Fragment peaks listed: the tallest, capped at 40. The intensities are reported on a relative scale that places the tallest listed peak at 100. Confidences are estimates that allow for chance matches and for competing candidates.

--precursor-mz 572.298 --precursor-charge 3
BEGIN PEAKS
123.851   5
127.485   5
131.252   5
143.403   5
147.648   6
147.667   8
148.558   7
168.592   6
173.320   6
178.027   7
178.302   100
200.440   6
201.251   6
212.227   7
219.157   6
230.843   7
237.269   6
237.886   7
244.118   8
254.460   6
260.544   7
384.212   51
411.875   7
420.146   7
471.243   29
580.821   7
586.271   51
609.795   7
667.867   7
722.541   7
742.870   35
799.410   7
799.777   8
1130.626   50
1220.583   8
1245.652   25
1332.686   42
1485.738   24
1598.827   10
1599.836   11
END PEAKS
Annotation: 384.212 (z3) | 471.243 (z4) | 586.271 (z5) | 742.870 (z12++) | 799.410 (z13++) | 1130.626 (c9) | 1245.652 (c10) | 1332.686 (c11) | 1485.738 (z12+H) | 1598.827 (z13+H) | 1599.836 (z13+H 13C)
Candidates:
1) TIFIISM[+15.9949]YKDSQPR 0.90
Modified residues: oxidation on M7 | Molecular formula: C77H123N19O23S | Intensity explained: 54% | Cleavages seen: 5 of 13 | Protein's organism: Homo sapiens | Measured neutral mass: 1713.872 Da

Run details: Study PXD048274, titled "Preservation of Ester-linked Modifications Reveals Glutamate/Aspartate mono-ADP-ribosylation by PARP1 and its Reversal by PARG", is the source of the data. Sample: Homo sapiens. The study develops sample preparation that preserves labile ester-linked modifications to detect aspartate/glutamate mono-ADP-ribosylation by PARP1 and its removal by PARG. These runs are mono-ADP-ribose peptide enrichments (AbD43647 antibody) from H2O2-treated HPF1 knockout U2OS cells, prepared as whole cell lysate or nuclear soluble fraction and acquired with HCD- or ETD-based methods. Sample details: strain: U2OS; material: cells; genotype: HPF1 knockout; treatment: hydrogen peroxide; dose: 2 mM; time: 10 min; extract: whole cell lysate, mono-ADP-ribose peptide enrichment. The protease here was trypsin. Instrument: Orbitrap Fusion Lumos (fragmentation by ETD).